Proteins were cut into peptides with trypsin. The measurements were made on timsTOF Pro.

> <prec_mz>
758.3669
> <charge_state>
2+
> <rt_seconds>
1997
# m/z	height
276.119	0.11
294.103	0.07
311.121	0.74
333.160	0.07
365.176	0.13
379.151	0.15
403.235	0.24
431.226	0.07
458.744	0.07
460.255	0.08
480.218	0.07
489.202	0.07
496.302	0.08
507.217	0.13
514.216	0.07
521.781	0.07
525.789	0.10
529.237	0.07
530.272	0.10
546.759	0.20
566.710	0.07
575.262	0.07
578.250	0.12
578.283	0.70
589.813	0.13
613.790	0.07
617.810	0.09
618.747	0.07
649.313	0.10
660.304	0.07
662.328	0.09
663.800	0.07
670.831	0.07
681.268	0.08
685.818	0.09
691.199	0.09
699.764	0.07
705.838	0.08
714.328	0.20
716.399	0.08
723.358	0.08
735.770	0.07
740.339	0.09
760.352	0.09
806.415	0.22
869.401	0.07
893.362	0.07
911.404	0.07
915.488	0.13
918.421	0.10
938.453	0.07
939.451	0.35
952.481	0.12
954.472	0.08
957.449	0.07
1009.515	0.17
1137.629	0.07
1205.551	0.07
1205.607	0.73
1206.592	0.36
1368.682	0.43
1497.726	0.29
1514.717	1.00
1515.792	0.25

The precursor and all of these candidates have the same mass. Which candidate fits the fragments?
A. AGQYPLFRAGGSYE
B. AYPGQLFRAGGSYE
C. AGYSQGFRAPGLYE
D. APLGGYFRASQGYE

C
Matches (b and y ions) = 3 for A, 3 for B, 10 for C and 4 for D.

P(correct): 0.99
Assignments: 311.121 (y2); 578.283 (y5); 649.313 (y6); 952.481 (y8); 1009.515 (y9); 507.217 (b5); 938.453 (b9); 546.759 (b11++); 1205.607 (b12); 1368.682 (b13); 1206.592 (y11-H2O); 685.818 (y12-NH3++); 714.328 (y13-NH3++); 489.202 (b5-H2O); 431.226 (internal-PGLY)